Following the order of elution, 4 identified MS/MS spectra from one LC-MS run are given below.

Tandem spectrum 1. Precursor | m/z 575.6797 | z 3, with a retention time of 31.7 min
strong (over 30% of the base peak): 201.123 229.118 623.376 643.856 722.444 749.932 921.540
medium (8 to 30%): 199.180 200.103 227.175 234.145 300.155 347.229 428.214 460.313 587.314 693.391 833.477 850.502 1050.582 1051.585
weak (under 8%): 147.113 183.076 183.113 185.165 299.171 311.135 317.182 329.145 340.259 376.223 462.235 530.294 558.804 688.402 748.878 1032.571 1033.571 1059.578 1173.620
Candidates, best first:
* IILVIGGPGSGKGTQSLK | 98%
Modifications: none
Molecular formula: C77H137N21O23
Precursor error: -1.4 ppm
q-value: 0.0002
Protein's organism: Homo sapiens
Annotation: y1 at 147.113; a2 at 199.180; b2 at 227.175; y6^2 at 317.182; b3 at 340.259; y3 at 347.229; y11^2 at 530.294; y12^2 at 558.804; y13^2 at 587.314; y14^2 at 643.856; y15^2 at 693.391; y16^2 at 749.932; y11 at 1059.578; y13 at 1173.620
Likely also present: VEAQVYILSK [z=2] - b2 at 229.118; y2 at 234.145; b3 at 300.155; b4 at 428.214; y4 at 460.313; y5 at 623.376; y6 at 722.444; y7 at 850.502; y8 at 921.540; y9 at 1050.582

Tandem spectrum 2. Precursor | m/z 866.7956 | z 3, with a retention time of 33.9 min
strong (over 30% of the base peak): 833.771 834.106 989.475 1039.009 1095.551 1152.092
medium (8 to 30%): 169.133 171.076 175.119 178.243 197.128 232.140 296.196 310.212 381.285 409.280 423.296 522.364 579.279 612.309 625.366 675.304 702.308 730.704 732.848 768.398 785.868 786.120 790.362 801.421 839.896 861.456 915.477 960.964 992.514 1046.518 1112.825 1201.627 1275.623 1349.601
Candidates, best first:
* VPVILVGNKVDLESEREVSSSEGR | 90%
Modifications: none
Molecular formula: C110H188N32O40
Precursor error: -0.4 ppm
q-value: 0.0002
Protein's organism: Homo sapiens
Annotation: a2 at 169.133; y1 at 175.119; b2 at 197.128; y2 at 232.140; b3 at 296.196; internal PVI at 310.212; a4 at 381.285; b4 at 409.280; internal PVIL at 423.296; b5 at 522.364; y13^2 at 732.848; y21^3 at 768.398; y14^2 at 790.362; y22^3 at 801.421; y23^3 at 833.771; y23^3 M+1 at 834.106; y15^2 at 839.896; y17^2 at 960.964; y18^2 at 989.475; y19^2 at 1039.009; y20^2 at 1095.551; y21^2 at 1152.092; y22^2 at 1201.627

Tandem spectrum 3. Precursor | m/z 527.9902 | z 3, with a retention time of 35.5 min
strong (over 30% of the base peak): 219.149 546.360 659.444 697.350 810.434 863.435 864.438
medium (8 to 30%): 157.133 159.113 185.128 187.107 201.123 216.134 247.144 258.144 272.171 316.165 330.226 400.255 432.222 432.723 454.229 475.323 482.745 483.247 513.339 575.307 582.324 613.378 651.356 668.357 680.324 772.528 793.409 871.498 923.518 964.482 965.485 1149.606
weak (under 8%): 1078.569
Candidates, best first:
* DLKPENLLLASKLK | 90%
Modifications: none
Molecular formula: C72H128N18O21
Precursor error: -0.9 ppm
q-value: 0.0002
Protein's organism: Homo sapiens
Annotation: internal LA-28 at 157.133; internal LA at 185.128; a2 at 201.123; internal SK at 216.134; y6^2 at 330.226; internal LASK at 400.255; internal PENL at 454.229; y4 at 475.323; y5 at 546.360; y11^2 at 613.378; y6 at 659.444; b6-17 at 680.324; b6 at 697.350; y7 at 772.528; b7-17 at 793.409; b7 at 810.434; b8 at 923.518

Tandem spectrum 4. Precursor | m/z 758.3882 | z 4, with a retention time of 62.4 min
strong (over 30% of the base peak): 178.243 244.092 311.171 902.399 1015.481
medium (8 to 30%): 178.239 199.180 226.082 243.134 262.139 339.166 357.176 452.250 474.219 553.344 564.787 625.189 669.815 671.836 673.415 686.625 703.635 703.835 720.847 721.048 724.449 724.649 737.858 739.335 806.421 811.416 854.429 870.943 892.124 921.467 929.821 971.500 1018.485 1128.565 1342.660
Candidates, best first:
* ENILEEFSKVTEGLVDVILYHQPDDK | 99%
Modifications: none
Molecular formula: C136H212N32O46
Precursor error: +0.1 ppm
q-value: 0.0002
Protein's organism: Homo sapiens
Annotation: b2-18 at 226.082; internal LE at 243.134; b2 at 244.092; y2 at 262.139; y8^3 at 339.166; b3 at 357.176; b4-18 at 452.250; y4 at 474.219; y9^2 at 564.787; y11^2 at 671.836; y6 at 739.335; y14^2 at 806.421; y21^3 at 811.416; y22^3 at 854.429; y15^2 at 870.943; y23^3 at 892.124; y7 at 902.399; y16^2 at 921.467; y24^3 at 929.821; y8 at 1015.481; y9 at 1128.565; y11 at 1342.660

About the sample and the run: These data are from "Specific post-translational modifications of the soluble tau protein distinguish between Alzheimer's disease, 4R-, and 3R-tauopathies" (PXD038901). The sample is from Homo sapiens. Sample conditions: material: post mortem brain cortex. Proteins were proteolysed with trypsin. Peptides were fragmented with HCD and the spectra were recorded on Orbitrap Fusion Lumos.